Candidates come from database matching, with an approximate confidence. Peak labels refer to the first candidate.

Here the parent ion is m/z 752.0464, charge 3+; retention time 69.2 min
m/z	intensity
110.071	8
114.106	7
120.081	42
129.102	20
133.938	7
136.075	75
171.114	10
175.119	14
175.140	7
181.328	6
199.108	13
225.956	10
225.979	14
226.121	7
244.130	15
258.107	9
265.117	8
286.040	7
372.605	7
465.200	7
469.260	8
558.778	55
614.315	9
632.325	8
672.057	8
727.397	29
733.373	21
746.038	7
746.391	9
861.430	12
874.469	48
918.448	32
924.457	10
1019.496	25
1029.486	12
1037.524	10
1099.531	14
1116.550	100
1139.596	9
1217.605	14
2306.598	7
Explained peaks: y1 +R at 175.119, y3 +FF at 469.260, y4 +Y at 632.325, y5 +T at 733.373, y6 +Q at 861.430, y7 +G at 918.448, y8 +T at 1019.496, y9 +P at 1116.550, y9^2+ at 558.778, y10 +T at 1217.605, b2 +DK at 244.130, b6 at 614.315, b7 +L at 727.397, b8 +F at 874.469, b9 +Y at 1037.524, y9-NH3 at 1099.531, b2-H2O at 226.121, precursor-H2O^3+ at 746.038, TP-CO internal at 171.114, TP internal at 199.108, DAA internal at 258.107, YT internal at 265.117, Imm-F at 120.081, Imm-Y at 136.075
Likeliest peptide: DKLDAALFYTPTGQTYFFR
P(correct): 0.99
Modified residues: none | Formula: C107H152N24O30 | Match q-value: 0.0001 | Measured neutral mass: 2253.117 Da

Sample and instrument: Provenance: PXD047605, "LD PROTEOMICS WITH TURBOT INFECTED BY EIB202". The material is from Scophthalmus maximus. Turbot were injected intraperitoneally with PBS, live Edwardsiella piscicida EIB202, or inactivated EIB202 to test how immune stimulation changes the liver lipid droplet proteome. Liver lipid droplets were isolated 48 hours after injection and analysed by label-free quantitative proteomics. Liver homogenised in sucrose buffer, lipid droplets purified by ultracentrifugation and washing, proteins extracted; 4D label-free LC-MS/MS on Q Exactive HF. Sample conditions: material: liver lipid droplets; time: 48 hours post-injection; treatment: PBS injection (control). Protease: trypsin. Instrument = Q Exactive HF; fragmentation = HCD.